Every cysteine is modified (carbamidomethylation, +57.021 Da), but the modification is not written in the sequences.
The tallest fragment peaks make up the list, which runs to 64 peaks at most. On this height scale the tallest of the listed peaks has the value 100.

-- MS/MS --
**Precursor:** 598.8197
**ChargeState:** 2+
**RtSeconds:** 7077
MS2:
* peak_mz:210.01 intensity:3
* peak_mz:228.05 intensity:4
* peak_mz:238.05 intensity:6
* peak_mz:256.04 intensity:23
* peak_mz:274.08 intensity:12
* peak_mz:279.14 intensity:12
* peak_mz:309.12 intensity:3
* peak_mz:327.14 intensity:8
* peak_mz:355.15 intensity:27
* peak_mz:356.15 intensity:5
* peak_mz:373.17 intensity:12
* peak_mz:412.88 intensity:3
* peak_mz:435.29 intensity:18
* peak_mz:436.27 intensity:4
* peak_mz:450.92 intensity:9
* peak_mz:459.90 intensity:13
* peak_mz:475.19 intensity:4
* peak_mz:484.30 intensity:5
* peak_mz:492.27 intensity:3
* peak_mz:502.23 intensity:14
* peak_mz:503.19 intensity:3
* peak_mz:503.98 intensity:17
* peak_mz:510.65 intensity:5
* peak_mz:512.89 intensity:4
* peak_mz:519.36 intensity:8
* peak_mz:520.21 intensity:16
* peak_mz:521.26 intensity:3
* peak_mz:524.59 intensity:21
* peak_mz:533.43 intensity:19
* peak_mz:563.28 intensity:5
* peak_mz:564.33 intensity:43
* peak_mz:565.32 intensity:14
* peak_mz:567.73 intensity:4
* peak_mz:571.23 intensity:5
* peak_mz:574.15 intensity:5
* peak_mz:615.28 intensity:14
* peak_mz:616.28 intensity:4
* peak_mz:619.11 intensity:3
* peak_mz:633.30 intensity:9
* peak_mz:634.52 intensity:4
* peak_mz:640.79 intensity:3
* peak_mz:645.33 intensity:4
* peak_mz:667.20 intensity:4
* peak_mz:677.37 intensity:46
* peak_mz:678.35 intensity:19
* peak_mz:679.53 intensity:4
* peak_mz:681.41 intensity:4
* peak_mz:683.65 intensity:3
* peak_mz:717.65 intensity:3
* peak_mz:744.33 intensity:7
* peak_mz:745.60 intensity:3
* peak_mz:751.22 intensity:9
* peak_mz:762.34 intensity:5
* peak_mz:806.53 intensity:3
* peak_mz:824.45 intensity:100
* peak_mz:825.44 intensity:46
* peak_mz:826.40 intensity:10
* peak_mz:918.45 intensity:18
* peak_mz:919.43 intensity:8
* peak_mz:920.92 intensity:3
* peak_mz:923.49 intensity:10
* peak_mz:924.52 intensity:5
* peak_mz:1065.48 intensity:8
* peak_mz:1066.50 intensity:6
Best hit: DGTVFIERFL
Assignment confidence: 99%
Theoretical neutral mass: 1195.6237 Da | Precursor error: +0.9 ppm | Backbone bonds with an ion: 8 of 9 | Protein: Pyruvate carboxylase (pyr1, Q9UUE1) | Position in protein: 228-237 | Protein's organism: Schizosaccharomyces pombe | Precursor neutral mass: 1195.625 Da | Residues whose order the peaks leave open: D1-G2
Peaks accounted for: y6 at 824.45, y5 at 677.37, y6 M+1 at 825.44, y4 at 564.33, b4-H2O at 355.15, b3-H2O at 256.04, b9++ at 533.43, y5 M+1 at 678.35, b8 at 918.45, y3 at 435.29, y8-H2O++ at 503.98, b5 at 520.21, b5-H2O at 502.23, y4 M+1 at 565.32, b6-H2O at 615.28, b8++ at 459.90, y2 at 279.14, b3 at 274.08, b4 at 373.17, y7 at 923.49, b6 at 633.30, b8 M+1 at 919.43, b9 at 1065.48, b7-H2O at 744.33, b9 M+1 at 1066.50, y7 M+1 at 924.52, b7 at 762.34, b6-H2O M+1 at 616.28, y3 M+1 at 436.27, y8++ at 512.89, y6-H2O at 806.53, b5-H2O M+1 at 503.19, a5 at 492.27, b5 M+1 at 521.26, y6++ at 412.88

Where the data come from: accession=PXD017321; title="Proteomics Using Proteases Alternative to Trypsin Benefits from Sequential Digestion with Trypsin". Origin (species): Schizosaccharomyces pombe OY26. Experimental condition: strain: oy26; material: whole cell lysate; extract: in-gel digest with AspN. Protease used: Asp-N. Instrument and fragmentation method: LTQ Orbitrap Elite, CID. Expect fragment mass errors of up to 0.5 m/z.